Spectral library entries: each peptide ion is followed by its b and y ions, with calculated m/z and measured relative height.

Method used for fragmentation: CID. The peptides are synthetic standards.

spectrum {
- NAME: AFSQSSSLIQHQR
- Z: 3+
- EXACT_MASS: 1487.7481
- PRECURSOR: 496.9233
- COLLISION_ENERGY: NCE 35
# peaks
635.829, int 100 y11 2+
484.767, int 24 y8 2+
219.113, int 8 b2
528.283, int 7 y9 2+
592.313, int 7 y10 2+
709.363, int 2 y12 2+
220.622, int 1 y3 2+
306.145, int 1 b3
441.251, int 1 y7 2+
593.796, int 1 b11 2+
}

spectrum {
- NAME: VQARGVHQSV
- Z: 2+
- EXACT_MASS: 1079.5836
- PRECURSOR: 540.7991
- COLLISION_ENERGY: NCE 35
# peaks
438.744, int 100 b8 2+
748.421, int 48 b7
482.260, int 47 b9 2+
611.362, int 20 b6
491.265, int 19 y9 2+
374.714, int 12 b7 2+
470.236, int 12 y4
853.464, int 9 y8
333.177, int 7 y3
228.134, int 3 b2
455.272, int 3 b4
427.236, int 2 y8 2+
626.326, int 2 y6
876.480, int 2 b8
512.294, int 1 b5
782.427, int 1 y7
}

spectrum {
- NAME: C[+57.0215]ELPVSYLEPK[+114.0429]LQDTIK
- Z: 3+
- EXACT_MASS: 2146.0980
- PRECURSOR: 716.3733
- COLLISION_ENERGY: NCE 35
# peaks
872.978, int 100 y14 2+
528.806, int 72 y8 2+
929.520, int 51 y15 2+
1056.605, int 30 y8
403.165, int 18 b3
849.381, int 13 b7
290.081, int 12 b2
1091.508, int 12 b9
649.869, int 8 y10 2+
1185.647, int 8 y9
604.330, int 7 y5
962.465, int 7 b8
593.327, int 5 y9 2+
686.318, int 5 b6
774.917, int 5 y12 2+
476.271, int 4 y4
599.286, int 4 b5
824.451, int 4 y13 2+
944.461, int 4 b15 2+
361.245, int 3 y3
480.280, int 2 y7 2+
731.401, int 2 y11 2+
836.424, int 2 b13 2+
959.552, int 2 y7
994.041, int 2 y16 2+
500.217, int 1 b4
772.395, int 1 b12 2+
893.938, int 1 b14 2+
1001.004, int 1 b16 2+
1188.561, int 1 b10
1298.731, int 1 y10
}

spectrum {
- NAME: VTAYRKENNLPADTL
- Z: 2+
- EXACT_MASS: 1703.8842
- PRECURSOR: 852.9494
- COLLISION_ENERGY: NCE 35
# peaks
736.878, int 100 b13 2+
1189.632, int 83 b10
516.266, int 39 y5
787.402, int 13 b14 2+
719.420, int 12 b6
1076.548, int 10 b9
629.350, int 8 y6
679.365, int 7 b12 2+
595.320, int 5 b10 2+
591.325, int 4 b5
752.891, int 4 y13 2+
962.505, int 4 b8
643.846, int 3 b11 2+
803.415, int 2 y14 2+
1114.574, int 2 y10
717.373, int 1 y12 2+
743.393, int 1 y7
}

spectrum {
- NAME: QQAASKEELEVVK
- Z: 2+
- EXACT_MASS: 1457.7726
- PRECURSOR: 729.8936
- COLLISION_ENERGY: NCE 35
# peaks
601.835, int 100 y11 2+
665.864, int 71 y12 2+
845.461, int 47 y7
1060.589, int 47 y9
1202.663, int 47 y11
587.376, int 35 y5
607.307, int 35 b11 2+
656.841, int 35 b12 2+
716.419, int 35 y6
1131.626, int 35 y10
345.250, int 24 y3
566.316, int 24 y10 2+
246.181, int 18 y2
474.292, int 18 y4
973.556, int 18 y8
1114.537, int 18 b10
1213.606, int 18 b11
1312.674, int 18 b12
328.162, int 12 b3
487.282, int 12 y8 2+
530.798, int 12 y9 2+
872.411, int 12 b8
985.495, int 12 b9
257.124, int 6 b2
399.199, int 6 b4
486.231, int 6 b5
557.772, int 6 b10 2+
614.326, int 6 b6
}

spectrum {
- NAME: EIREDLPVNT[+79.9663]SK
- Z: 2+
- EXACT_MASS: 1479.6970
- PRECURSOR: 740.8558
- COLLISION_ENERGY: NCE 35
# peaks
643.305, int 100 b5
725.323, int 72 y6
676.334, int 66 y11 2+
756.389, int 58 b6
838.407, int 43 y7
952.510, int 21 b8
1066.553, int 14 b9
529.202, int 12 y4
628.270, int 12 y5
533.780, int 11 b9 2+
234.145, int 10 y2
953.434, int 9 y8
619.792, int 8 y10 2+
667.803, int 8 b11 2+
528.278, int 7 b4
399.235, int 6 b3
624.287, int 6 b10 2+
1334.599, int 5 b11
1082.477, int 4 y9
415.159, int 3 y3
419.707, int 3 y7 2+
427.224, int 3 b7 2+
477.221, int 3 y8 2+
541.742, int 2 y9 2+
853.441, int 2 b7
1247.567, int 2 b10
476.759, int 1 b8 2+
}

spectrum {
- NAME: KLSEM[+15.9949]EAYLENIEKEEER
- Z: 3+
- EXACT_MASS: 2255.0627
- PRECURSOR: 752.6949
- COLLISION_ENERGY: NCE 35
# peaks
1007.949, int 100 y16 2+
1064.491, int 87 y17 2+
976.961, int 69 b16 2+
819.384, int 49 y6
968.439, int 31 b8
690.342, int 28 y5
304.162, int 26 y2
562.247, int 26 y4
899.912, int 26 y14 2+
523.759, int 21 y8 2+
932.468, int 18 y7
1046.511, int 18 y8
726.354, int 15 y11 2+
719.350, int 13 b12 2+
805.376, int 13 b7
964.433, int 13 y15 2+
1175.554, int 13 y9
1210.566, int 13 b10
433.204, int 10 y3
734.339, int 10 b6
761.873, int 10 y12 2+
826.394, int 10 y13 2+
1041.483, int 10 b17 2+
1081.523, int 10 b9
345.674, int 8 y5 2+
588.281, int 8 y9 2+
912.440, int 8 b15 2+
1324.609, int 8 b11
541.265, int 5 b9 2+
605.296, int 5 b5
644.823, int 5 y10 2+
662.808, int 5 b11 2+
1288.638, int 5 y10
242.186, int 3 b2
458.261, int 3 b4
466.738, int 3 y7 2+
1437.693, int 3 b12
1566.736, int 3 b13
}

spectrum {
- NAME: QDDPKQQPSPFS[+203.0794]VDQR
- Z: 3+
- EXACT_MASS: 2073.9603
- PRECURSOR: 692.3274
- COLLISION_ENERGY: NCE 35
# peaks
937.437, int 100 b8
618.299, int 30 y9 2+
858.931, int 24 y13 2+
303.178, int 17 y2
512.738, int 17 b9 2+
1051.505, int 16 y7
886.902, int 15 b14 2+
916.445, int 11 y14 2+
526.256, int 9 y7 2+
634.799, int 6 b11 2+
840.385, int 6 b7
1024.469, int 6 b9
810.405, int 5 y12 2+
569.772, int 4 y8 2+
950.932, int 4 b15 2+
359.120, int 3 b3
517.273, int 3 y4
584.267, int 3 b5
807.384, int 3 y5
829.389, int 3 b13 2+
244.093, int 2 b2
418.204, int 2 y3
469.222, int 2 b8 2+
746.357, int 2 y11 2+
973.958, int 2 y15 2+
1138.537, int 2 y8
420.696, int 1 b7 2+
561.265, int 1 b10 2+
779.855, int 1 b12 2+
954.453, int 1 y6
1235.590, int 1 y9
}